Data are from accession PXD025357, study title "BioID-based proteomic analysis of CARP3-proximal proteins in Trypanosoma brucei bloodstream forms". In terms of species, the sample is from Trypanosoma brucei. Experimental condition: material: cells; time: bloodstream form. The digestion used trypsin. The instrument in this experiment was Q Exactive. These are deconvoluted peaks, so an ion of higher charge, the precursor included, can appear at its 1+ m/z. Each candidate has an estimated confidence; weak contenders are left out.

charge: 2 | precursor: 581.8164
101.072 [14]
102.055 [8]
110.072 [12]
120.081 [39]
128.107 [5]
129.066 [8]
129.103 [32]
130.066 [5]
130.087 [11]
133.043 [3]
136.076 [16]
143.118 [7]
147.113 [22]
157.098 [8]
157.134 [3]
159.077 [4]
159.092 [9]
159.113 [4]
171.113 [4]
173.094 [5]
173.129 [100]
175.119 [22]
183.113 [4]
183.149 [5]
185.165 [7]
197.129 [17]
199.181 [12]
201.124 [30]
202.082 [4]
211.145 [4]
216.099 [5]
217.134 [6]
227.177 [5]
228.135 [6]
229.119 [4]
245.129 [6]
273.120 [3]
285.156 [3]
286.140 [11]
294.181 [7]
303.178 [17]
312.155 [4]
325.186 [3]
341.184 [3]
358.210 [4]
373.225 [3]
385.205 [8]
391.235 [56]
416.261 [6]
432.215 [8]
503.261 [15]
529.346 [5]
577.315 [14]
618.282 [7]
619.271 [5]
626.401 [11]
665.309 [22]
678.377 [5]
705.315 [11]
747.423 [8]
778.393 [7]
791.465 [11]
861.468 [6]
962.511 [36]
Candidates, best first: {"TVTNGLWPFK": 0.99}
Calculated mass: 1161.6182 Da
Precursor mass error: +0.0 ppm
Matched intensity: 55%
Cleavages seen: 7 of 9
Observed mass: 1161.618 Da
Matched peaks: a2 (173.129), y3 (391.235), F immonium (120.081), y8 (962.511), y1-H2O (129.103), b2 (201.124), y1 (147.113), y4 (577.315), y1-NH3 (130.087), W immonium (159.092), y6 (747.423), y2 (294.181), int(GL-CO) (143.118), y7 (861.468), int(PF-CO) (217.134), int(PF) (245.129), int(TN) (216.099), b2-H2O (183.113), int(GL) (171.113), y3-H2O (373.225), int(TNG) (273.120), int(NGL) (285.156)